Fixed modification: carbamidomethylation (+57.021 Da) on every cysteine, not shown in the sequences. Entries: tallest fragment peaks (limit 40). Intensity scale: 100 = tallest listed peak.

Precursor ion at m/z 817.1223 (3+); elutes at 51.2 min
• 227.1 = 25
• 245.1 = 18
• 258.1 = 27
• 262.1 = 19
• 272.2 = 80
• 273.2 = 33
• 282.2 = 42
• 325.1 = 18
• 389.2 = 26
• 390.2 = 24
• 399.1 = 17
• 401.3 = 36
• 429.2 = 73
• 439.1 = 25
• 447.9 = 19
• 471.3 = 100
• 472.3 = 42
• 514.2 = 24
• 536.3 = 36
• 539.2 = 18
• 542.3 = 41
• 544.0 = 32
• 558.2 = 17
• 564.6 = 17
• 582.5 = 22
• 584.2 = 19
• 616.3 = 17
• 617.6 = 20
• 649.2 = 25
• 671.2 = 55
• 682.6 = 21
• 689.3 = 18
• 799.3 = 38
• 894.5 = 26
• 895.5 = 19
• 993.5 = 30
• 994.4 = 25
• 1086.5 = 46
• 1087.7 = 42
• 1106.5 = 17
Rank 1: NIQSHVSQVIGVTPEYLLPVQK
Est. probability: 0.90
Also possible: -
Mods: none
Chemical formula: C111H181N29O33
Calculated mass: 2448.3377 Da
Precursor mass error: +3.0 ppm
Share of listed intensity explained: 34%
Protein match: Polyketide synthase PksJ (pksJ, P40806)
Precursor neutral mass: 2448.345 Da
Residues the ladder does not order: N1-Q8, V12-T13, P14-L17, P19-K22
Ions assigned: y2-NH3 = 258.1, b8 2+ = 447.9, y4 = 471.3, y4 iso1 = 472.3, y9 2+ = 544.0, b11 2+ = 582.5, y5 = 584.2, b13 2+ = 682.6, b8 = 894.5, b8 iso1 = 895.5, b9 = 993.5, y9 = 1086.5, b10 = 1106.5

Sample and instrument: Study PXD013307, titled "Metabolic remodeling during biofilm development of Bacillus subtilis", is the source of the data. Species sampled: Bacillus subtilis subsp. subtilis NCIB 3610 = ATCC 6051 = DSM 10. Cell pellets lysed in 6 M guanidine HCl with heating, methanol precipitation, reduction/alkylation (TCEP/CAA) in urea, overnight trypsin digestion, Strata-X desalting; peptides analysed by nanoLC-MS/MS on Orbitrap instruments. Cleavage enzyme: trypsin. Fragmentation used: HCD. Fragment m/z values are accurate only to about 0.5.